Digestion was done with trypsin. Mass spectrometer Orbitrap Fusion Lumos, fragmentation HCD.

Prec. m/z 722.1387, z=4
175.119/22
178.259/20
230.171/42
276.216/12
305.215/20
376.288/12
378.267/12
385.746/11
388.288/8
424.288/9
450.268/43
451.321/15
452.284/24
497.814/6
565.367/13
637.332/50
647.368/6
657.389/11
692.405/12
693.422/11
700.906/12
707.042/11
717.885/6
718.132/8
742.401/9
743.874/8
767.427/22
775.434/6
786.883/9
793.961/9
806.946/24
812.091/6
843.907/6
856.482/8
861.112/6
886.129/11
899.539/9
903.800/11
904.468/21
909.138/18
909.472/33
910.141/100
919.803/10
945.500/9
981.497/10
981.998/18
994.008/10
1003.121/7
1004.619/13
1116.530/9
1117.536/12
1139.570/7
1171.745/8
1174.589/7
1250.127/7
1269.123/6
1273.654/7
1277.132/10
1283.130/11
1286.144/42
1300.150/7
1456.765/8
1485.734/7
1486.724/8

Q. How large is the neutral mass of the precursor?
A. It comes to 2884.526 Da, via (m/z − 1.00728) × 4.

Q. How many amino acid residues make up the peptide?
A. Its length is 16 residues.

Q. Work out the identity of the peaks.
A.
* 175.119 = y1+
* 305.215 = whole tag
* 385.746 = y3++
* 424.288 = a1+
* 450.268 = y4++
* 452.284 = b1+
* 565.367 = b2+
* 637.332 = y7++
* 657.389 = b6++
* 700.906 = b7++
* 707.042 = y12+++
* 717.885 = prec-NH3++++
* 718.132 = prec-NH3++++ iso1
* 767.427 = b4+
* 786.883 = y10++
* 806.946 = b9++
* 812.091 = y15+++
* 843.907 = y11++
* 856.482 = b10++
* 994.008 = b12++
* 1174.589 = y6+
* 1273.654 = y7+
* 1485.734 = y9+

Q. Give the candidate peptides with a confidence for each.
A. [TMTpro]-FLSDK[TMTpro]NSPDVC[Carbamidomethyl]DEYK[TMTpro]R (confidence 0.99)

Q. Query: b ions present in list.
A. b1, b2, b4, b6, b7, b9, b10 and b12.